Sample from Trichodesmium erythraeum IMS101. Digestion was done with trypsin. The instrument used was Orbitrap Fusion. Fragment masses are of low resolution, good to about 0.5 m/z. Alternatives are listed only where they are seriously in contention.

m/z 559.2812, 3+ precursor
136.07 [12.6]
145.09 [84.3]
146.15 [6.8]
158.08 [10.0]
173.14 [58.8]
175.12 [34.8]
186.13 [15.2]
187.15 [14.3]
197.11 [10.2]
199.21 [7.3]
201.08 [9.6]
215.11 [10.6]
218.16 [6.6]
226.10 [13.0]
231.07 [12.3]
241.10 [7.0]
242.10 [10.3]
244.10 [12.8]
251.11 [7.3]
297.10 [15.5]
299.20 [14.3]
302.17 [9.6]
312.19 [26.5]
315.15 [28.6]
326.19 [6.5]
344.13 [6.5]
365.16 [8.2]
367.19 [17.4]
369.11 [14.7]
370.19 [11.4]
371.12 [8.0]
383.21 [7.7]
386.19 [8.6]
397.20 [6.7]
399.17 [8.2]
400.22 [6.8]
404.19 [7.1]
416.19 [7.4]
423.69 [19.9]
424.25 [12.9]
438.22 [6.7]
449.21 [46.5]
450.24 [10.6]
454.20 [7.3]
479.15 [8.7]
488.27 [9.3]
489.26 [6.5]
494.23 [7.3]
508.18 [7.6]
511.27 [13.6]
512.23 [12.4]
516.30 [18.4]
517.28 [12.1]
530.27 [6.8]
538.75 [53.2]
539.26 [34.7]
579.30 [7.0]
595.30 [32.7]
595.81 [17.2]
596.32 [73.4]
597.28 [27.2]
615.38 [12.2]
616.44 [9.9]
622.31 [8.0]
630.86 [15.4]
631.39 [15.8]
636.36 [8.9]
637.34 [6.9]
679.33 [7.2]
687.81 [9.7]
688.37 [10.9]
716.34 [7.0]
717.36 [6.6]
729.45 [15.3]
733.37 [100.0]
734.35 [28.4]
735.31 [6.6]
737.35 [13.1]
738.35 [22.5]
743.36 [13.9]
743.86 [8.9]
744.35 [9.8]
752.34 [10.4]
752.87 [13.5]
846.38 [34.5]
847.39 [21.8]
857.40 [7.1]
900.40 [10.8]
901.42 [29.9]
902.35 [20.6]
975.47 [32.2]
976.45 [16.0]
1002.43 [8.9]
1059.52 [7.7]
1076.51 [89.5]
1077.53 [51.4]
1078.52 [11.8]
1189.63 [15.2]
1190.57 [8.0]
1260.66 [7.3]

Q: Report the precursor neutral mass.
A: 1674.822 Da, i.e. (m/z − 1.00728) × 3.

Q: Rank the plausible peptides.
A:
1. TAENAITEIHFHHR (0.99)

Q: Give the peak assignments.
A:
733.37	y5
1076.51	y8
145.09	a2
596.32	y4
173.14	b2
538.75	y8(2+)
1077.53	y8+i
449.21	y3
175.12	y1
846.38	y6
595.30	y9(2+)
975.47	y7
734.35	y5+i
597.28	y4+i
312.19	y2
847.39	y6+i
423.69	y6(2+)
367.19	y5(2+)
976.45	y7+i
630.86	y10(2+)
1189.63	y9
752.87	y12(2+)
450.24	y3+i
158.08	y1-17
687.81	y11(2+)
302.17	b3
488.27	y7(2+)
399.17	b4-17
1190.57	y9+i
1059.52	y8-17
416.19	b4
1260.66	y10
579.30	y4-17
716.34	y5-17